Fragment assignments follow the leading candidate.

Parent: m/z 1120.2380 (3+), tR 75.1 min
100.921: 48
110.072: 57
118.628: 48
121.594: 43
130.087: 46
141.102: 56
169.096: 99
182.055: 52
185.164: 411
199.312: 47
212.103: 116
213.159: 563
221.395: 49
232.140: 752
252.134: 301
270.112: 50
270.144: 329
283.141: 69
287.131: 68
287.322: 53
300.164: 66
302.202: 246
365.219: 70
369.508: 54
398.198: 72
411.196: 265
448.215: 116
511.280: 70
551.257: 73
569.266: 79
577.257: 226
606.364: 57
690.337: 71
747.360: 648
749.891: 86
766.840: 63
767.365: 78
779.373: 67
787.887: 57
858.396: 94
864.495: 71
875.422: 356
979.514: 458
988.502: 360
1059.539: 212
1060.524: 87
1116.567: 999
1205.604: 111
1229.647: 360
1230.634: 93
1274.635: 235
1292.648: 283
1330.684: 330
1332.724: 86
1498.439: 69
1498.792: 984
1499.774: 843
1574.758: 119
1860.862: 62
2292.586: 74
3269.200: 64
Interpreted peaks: y_2 = 232.140 | y_4 = 448.215 | y_5 = 577.257 | y_6 = 690.337 | y_7 = 747.360 | y_8 = 875.422 | y_9 = 988.502 | y_10 = 1059.539 | y_11 = 1116.567 | y_12 = 1229.647 | y_13 = 1330.684 | y_15 = 1498.792 | y_15^2 = 749.891 | b_2 = 213.159 | b_9 = 864.495 | b_10 = 979.514 | b_12 = 1205.604 | b_13 = 1292.648 | b_17 = 1574.758 | b_17^2 = 787.887 | y_8-17 = 858.396 | b_13-18 = 1274.635 | a_2 = 185.164 | int(PA-28) = 141.102 | int(PA) = 169.096 | int(PGG) = 212.103 | int(TPA-18) = 252.134 | int(TPA) = 270.144 | int(PGGA) = 283.141 | int(PGGAQ) = 411.196 | imm. H = 110.072
Likeliest peptide: IVVTASGVHDPESPGGAQGTPATLGALQGLETDGR
Conf.: high
Cleavages seen: 18 of 34
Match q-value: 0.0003
Source protein: Uncharacterized protein (PHATRDRAFT_43164, B7FQU9)
Organism: Phaeodactylum tricornutum
Precursor neutral mass: 3357.692 Da
Order not fixed by the main ion series: I1-V2, V3-H9, P11-E12, P14-A17, Q18-T20, P21-A22, T32-D33, G34-R35

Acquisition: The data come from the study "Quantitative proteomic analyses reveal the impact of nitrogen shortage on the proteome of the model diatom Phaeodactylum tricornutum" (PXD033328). The sample was sourced from Phaeodactylum tricornutum. Proteins were cut into peptides with trypsin. The instrument was Q Exactive HF, and the fragmentation method was HCD.